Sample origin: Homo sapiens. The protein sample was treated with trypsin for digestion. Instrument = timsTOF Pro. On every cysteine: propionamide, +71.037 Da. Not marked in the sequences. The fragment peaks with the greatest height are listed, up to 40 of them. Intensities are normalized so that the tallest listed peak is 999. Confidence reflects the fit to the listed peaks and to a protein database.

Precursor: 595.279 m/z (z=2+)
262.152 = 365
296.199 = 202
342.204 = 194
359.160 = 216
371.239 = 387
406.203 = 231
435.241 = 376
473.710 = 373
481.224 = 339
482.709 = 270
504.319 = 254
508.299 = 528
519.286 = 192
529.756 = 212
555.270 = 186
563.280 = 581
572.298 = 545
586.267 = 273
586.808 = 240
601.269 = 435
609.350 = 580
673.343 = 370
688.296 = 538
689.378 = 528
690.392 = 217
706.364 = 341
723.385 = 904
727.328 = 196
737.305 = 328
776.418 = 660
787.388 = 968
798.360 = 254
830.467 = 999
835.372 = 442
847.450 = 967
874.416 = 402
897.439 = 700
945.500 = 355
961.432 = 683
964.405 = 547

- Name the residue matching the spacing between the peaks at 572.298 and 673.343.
  Difference 101.045, in line with threonine (T) (residue mass 101.048).

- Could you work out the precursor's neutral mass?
  1188.543 Da [(m/z − 1.00728) × 2].

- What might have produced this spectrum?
  1) DLCNTHLM(ox)R - 0.99

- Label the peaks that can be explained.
  y3-CH4SO 371.239; y3 435.241; y7++ 481.224; y4-CH4SO 508.299; y4-NH3 555.270; precursor-CH4SO++ 563.280; y4 572.298; precursor-H2O++ 586.267; y5-CH4SO 609.350; y5 673.343; y6-CH4SO 723.385; b6-H2O 737.305; y6 787.388; y7-CH4SO 897.439; y7 961.432
Probably mixed in: KDDPTLLSSGR, charge 2, m/z 594.82; its peaks: y4 406.203; y5 519.286; y8 830.467; y9 945.500